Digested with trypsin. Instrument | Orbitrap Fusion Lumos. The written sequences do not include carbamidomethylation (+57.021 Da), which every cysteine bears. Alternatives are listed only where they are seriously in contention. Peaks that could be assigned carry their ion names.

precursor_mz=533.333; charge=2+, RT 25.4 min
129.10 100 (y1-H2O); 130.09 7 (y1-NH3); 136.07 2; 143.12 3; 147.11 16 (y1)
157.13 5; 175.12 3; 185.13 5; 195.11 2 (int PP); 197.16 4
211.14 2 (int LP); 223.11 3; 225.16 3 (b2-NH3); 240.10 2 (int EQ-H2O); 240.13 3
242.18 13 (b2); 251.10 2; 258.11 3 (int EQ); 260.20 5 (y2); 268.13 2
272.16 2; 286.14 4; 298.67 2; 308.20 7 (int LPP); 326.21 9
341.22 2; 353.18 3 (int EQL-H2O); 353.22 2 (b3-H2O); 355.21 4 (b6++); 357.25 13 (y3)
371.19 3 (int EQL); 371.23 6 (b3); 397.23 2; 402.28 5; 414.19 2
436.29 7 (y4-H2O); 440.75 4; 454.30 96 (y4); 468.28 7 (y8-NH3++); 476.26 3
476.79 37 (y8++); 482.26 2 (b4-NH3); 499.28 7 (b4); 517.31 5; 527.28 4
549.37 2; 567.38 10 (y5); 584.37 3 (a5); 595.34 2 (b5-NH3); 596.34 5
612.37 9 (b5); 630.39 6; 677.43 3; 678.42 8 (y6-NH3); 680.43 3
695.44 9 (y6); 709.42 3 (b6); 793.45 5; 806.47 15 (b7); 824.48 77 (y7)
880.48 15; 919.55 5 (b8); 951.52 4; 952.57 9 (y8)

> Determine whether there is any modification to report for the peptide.
Nope.

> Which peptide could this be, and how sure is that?
IKEQLPPLK - firm
Likely interfering peptide: LASYLDKVR, 2+, precursor 532.80. Ions: 175.12 -> y1, 185.13 -> b2, 272.16 -> b3, 402.28 -> y3, 517.31 -> y4, 630.39 -> y5, 793.45 -> y6, 880.48 -> y7, 951.52 -> y8